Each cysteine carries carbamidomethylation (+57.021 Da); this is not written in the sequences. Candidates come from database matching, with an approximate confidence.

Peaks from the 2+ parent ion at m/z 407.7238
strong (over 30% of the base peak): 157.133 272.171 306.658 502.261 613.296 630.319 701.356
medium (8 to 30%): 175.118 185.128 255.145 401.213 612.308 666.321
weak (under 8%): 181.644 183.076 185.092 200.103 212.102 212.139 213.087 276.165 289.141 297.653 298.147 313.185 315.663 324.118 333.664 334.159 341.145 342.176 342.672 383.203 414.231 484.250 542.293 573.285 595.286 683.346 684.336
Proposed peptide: LAQTEPR (confidence 99%)
Monoisotopic mass: 813.4345 Da
Intensity explained: 90%
Protein match: Vacuolar protein 8 (VAC8, P39968)
Location: 245-251
Protein's organism: Saccharomyces cerevisiae
Annotated peaks:
| m/z | ion |
|---|---|
| 157.133 | a2 |
| 175.118 | y1 |
| 185.128 | b2 |
| 200.103 | int. AQ |
| 255.145 | y2-NH3 |
| 272.171 | y2 |
| 306.658 | y5-H2O++ |
| 313.185 | b3 |
| 315.663 | y5++ |
| 342.176 | y6-H2O++ |
| 342.672 | y6-NH3++ |
| 383.203 | y3-H2O |
| 401.213 | y3 |
| 414.231 | b4 |
| 484.250 | y4-H2O |
| 502.261 | y4 |
| 612.308 | y5-H2O |
| 613.296 | y5-NH3 |
| 630.319 | y5 |
| 683.346 | y6-H2O |
| 684.336 | y6-NH3 |
| 701.356 | y6 |

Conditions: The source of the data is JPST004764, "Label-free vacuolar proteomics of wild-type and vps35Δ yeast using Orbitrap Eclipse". The sample derives from Saccharomyces cerevisiae. Sample conditions: strain: BY4741; material: isolated vacuoles; genotype: vps35 deletion; time: stationary phase. For digestion, trypsin was used. Acquisition: HCD on Orbitrap Eclipse.